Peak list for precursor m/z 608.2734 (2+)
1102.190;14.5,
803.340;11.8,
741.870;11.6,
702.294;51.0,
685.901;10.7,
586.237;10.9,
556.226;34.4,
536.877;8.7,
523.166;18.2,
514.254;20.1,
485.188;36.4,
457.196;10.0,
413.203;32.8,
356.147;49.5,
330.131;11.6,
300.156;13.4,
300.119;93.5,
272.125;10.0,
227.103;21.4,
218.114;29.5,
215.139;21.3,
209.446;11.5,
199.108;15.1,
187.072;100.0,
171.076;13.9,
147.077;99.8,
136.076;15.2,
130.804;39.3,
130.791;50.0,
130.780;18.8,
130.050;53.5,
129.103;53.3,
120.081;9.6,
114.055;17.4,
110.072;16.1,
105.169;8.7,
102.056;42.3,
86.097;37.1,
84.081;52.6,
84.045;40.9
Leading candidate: [+42.0106]-AGELTPEEEAQ [secure, 99%]
Chemical formula: C50H78N12O23
Error: +1.6 ppm
Protein: Calmodulin-like protein 5 (CALML5, Q9NZT1)
Residues: 2-12
Species: Homo sapiens
Residues the ladder does not order: P6-E9
Labelled peaks: 84.045: imm. E-H2O, 86.097: imm. L/I, 102.056: imm. E, 114.055: b1, 130.050: y1-NH3, 147.077: y1, 171.076: b2, 218.114: y2, 272.125: a3, 300.119: b3, 300.156: int. GEL, 330.131: y3-NH3, 356.147: int. PEE, 413.203: b4, 457.196: int. TPEE, 485.188: int. PEEE, 514.254: b5, 556.226: int. PEEEA, 702.294: y6, 803.340: y7

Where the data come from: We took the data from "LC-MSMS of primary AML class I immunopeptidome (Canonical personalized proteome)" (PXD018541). Taxon: Homo sapiens. Conditions of this sample: material: leukemic blasts; clinical group: acute myeloid leukemia; extract: MHC class I peptides. These are peptides measured without any protease digest. Instrument: Q Exactive HF.